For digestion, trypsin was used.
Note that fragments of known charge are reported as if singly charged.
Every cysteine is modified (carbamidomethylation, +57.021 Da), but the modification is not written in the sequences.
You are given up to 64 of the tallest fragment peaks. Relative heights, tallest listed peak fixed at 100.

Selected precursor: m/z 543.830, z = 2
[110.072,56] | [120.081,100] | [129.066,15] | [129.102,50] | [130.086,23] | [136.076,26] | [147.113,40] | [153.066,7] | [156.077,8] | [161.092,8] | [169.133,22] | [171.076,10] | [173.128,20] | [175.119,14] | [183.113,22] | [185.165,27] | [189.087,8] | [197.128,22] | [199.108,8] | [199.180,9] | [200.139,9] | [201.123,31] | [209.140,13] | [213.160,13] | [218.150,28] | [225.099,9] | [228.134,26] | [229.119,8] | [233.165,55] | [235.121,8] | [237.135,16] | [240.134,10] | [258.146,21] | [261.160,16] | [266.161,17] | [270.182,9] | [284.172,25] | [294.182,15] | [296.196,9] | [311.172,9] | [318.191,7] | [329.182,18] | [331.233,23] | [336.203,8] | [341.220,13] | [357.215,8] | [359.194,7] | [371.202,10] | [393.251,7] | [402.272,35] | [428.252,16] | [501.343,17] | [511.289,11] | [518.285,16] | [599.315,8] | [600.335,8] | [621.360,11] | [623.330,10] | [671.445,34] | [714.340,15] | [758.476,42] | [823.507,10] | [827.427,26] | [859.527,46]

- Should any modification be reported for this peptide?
  No modification to report.

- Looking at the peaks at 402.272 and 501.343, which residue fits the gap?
  The separation is 99.071, consistent with valine (V) at residue mass 99.068.

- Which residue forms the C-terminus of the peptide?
  K, lysine.

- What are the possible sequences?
  AGVTSGLVALAK
Conf.: 99%

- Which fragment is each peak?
  b2: 129.066
y1-H2O: 129.102
y1-NH3: 130.086
y1: 147.113
a3: 200.139
y2-NH3: 201.123
y2: 218.150
b3: 228.134
int GVT-H2O: 240.134
int GVT: 258.146
int GLV: 270.182
b4-H2O: 311.172
b4: 329.182
y3: 331.233
int GLVA: 341.220
int SGLV: 357.215
int TSGL: 359.194
y4: 402.272
y5: 501.343
y7: 671.445
y8: 758.476
y9: 859.527

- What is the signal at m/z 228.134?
  m/z 228.134, ion b3, the first 3 residues (AGV), charge 1+.

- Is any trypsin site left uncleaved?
  No, none.